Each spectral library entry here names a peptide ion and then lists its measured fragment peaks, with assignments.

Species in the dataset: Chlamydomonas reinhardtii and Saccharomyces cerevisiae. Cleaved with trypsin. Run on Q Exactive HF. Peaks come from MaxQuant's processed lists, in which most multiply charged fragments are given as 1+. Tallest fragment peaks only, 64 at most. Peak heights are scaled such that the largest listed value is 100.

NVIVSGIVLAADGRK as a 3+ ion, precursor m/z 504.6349
(186.1239, 100) = a2
(829.4894, 60) = y8
(307.1156, 53)
(1086.6260, 52) = y11
(730.4210, 47) = y7
(617.3381, 46) = y6
(136.0758, 43)
(1513.5759, 42)
(185.1651, 40) = int VI-CO
(129.1025, 35) = y1-H2O
(120.0811, 31)
(214.1187, 30) = b2
(360.2354, 23) = y3
(244.1667, 23)
(1511.5780, 21)
(357.2139, 20) = int IVSG
(213.1600, 19) = int VI
(220.1312, 19)
(169.0979, 18)
(546.2991, 18) = y5
(141.1022, 16)
(175.1193, 16)
(258.1450, 16) = int SGI
(307.1515, 14)
(327.2023, 12) = b3
(147.1133, 11) = y1
(470.2948, 10)
(1185.6965, 10) = y12
(329.2198, 10)
(210.0255, 10)
(1494.5612, 9)
(110.0716, 9)
(999.5930, 9) = y10
(475.2625, 8) = y4
(1355.4927, 8)
(127.0866, 8)
(178.0536, 7)
(269.1369, 7)
(233.1646, 7)
(134.9938, 7)
(1298.7804, 6) = y13
(232.1411, 6)
(201.1249, 6)
(133.0867, 6)
(186.0891, 6)
(472.2897, 6)
(602.3243, 6)
(339.2043, 6)
(133.0437, 6)
(143.1187, 6)
(663.2526, 5)
(157.0981, 5)
(130.0867, 5) = y1-NH3
(200.1406, 5)
(371.2308, 5)
(244.1306, 5) = int VSG
(293.1393, 5)
(228.1360, 5)
(157.1347, 5)
(118.9987, 4)
(585.3734, 4)
(215.1413, 4)
(485.2841, 4)
(248.1608, 4)
Assignment confidence: 0.99

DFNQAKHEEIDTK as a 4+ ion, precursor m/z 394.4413
(248.1606, 100) = y2
(129.1024, 88) = y1-H2O
(120.0810, 86) = Imm-F
(235.1080, 72) = a2
(187.1442, 61)
(572.3132, 47)
(147.1128, 47) = y1
(556.3193, 41)
(457.2487, 32)
(743.4761, 32)
(210.0256, 32)
(122.0811, 30)
(130.0864, 29) = y1-NH3
(175.0867, 27)
(215.1398, 27)
(363.1874, 21) = y3
(270.1565, 20)
(110.0716, 19) = Imm-H
(175.1190, 18)
(230.1497, 17) = y2-H2O
(657.3742, 17)
(185.1285, 16)
(198.1120, 15)
(1070.5449, 15) = y9
(183.0145, 15)
(200.0719, 13)
(231.1305, 12)
(511.3017, 11)
(214.1200, 10)
(224.1957, 10)
(207.1142, 10)
(185.1662, 10)
(213.1240, 10)
(217.0985, 10)
(132.0771, 9)
(143.1184, 9)
(373.2041, 9)
(245.0934, 8) = b2-H2O
(734.3556, 8) = y6
(385.7224, 8)
(345.1844, 8)
(624.2642, 8)
(130.0657, 8)
(661.3124, 8)
(226.0818, 8)
(137.0598, 8)
(197.1300, 7)
(871.4145, 7) = y7
(167.0205, 7)
(129.0548, 7)
(372.1747, 7) = int EEI
(134.9938, 7)
(203.0824, 7)
(172.0761, 7)
(228.1357, 7)
(243.1098, 7)
(213.1603, 6)
(476.2716, 6) = y4
(169.0981, 6)
(129.0660, 6)
(193.0856, 6)
(385.2224, 6)
(473.2434, 6)
(211.0968, 6)
Assignment confidence: 0.99